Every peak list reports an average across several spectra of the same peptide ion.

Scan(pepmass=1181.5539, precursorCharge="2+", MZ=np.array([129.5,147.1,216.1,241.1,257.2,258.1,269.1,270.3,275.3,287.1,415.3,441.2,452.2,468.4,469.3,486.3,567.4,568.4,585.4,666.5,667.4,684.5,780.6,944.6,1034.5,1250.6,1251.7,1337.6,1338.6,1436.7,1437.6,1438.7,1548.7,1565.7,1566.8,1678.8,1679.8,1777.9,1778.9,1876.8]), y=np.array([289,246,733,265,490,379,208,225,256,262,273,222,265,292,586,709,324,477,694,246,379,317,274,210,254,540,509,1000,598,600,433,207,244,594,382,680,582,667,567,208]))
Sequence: NTAQAVVLEVSSEREEESEQQ
Match confidence: confident
Modified residues: none; Share of listed intensity explained: 89%; Bond coverage: 13 of 20; Residues whose order the peaks leave open: N1-T2, S12-E13, R14-E19
Ions assigned:
m/z 1337.6: y11
m/z 216.1: b2
m/z 486.3: b5
m/z 585.4: b6
m/z 1678.8: y14
m/z 1777.9: y15
m/z 1436.7: y12
m/z 1338.6: y11 isotope
m/z 1565.7: y13
m/z 469.3: b5-NH3
m/z 1679.8: y14 isotope
m/z 1778.9: y15 isotope
m/z 1250.6: y10
m/z 1251.7: y10 isotope
m/z 257.2: y2-H2O
m/z 568.4: b6-NH3
m/z 1437.6: y12 isotope
m/z 1566.8: y13 isotope
m/z 667.4: b7-NH3
m/z 567.4: b6-H2O
m/z 684.5: b7
m/z 468.4: b5-H2O
m/z 780.6: b8-NH3
m/z 415.3: b4
m/z 287.1: b3
m/z 275.3: y2
m/z 1034.5: y8
m/z 147.1: y1
m/z 666.5: b7-H2O
m/z 1548.7: y13-NH3
m/z 270.3: b3-NH3
m/z 269.1: b3-H2O
m/z 1876.8: y16

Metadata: Biological source: Zea mays. The data were collected using HCD fragmentation. Fragments were measured at unit resolution, so match them within 0.5 m/z.